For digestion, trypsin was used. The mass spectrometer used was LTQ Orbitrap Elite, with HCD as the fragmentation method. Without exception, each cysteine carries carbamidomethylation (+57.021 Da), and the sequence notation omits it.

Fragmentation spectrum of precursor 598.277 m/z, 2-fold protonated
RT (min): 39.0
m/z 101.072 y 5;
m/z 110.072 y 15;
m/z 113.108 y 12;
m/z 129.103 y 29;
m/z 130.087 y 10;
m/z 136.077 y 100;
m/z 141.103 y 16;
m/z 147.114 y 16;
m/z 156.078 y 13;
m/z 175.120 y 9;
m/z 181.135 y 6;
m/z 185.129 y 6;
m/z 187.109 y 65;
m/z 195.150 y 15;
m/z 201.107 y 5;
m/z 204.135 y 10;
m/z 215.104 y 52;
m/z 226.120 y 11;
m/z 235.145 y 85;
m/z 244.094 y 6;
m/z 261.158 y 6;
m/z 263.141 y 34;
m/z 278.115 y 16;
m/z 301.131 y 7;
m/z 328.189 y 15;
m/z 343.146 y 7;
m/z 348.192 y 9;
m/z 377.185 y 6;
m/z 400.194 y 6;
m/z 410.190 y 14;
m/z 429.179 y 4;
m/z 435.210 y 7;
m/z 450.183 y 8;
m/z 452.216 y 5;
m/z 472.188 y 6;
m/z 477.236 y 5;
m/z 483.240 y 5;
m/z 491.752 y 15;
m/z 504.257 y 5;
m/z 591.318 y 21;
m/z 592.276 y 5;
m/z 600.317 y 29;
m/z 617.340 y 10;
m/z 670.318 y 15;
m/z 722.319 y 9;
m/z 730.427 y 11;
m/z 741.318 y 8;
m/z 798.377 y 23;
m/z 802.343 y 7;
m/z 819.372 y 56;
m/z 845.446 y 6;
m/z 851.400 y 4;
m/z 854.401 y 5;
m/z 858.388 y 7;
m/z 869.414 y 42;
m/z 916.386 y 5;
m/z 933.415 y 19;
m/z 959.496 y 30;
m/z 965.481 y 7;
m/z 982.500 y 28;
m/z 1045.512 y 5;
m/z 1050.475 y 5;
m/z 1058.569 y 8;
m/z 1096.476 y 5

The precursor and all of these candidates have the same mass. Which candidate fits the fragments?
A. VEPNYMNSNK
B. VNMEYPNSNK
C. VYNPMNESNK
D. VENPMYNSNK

C: VYNPMNESNK.

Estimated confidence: 0.99
Explained peaks:
y1-H2O	129.103
y1-NH3	130.087
Imm-Y	136.077
y1	147.114
a2	235.145
y2	261.158
b2	263.141
internal NPM	343.146
y3	348.192
b3	377.185
y7²⁺	410.190
internal PMNE	472.188
y4	477.236
y6	722.319
y7-NH3	802.343
y7	819.372
y8-NH3	916.386
y8	933.415
y9	1096.476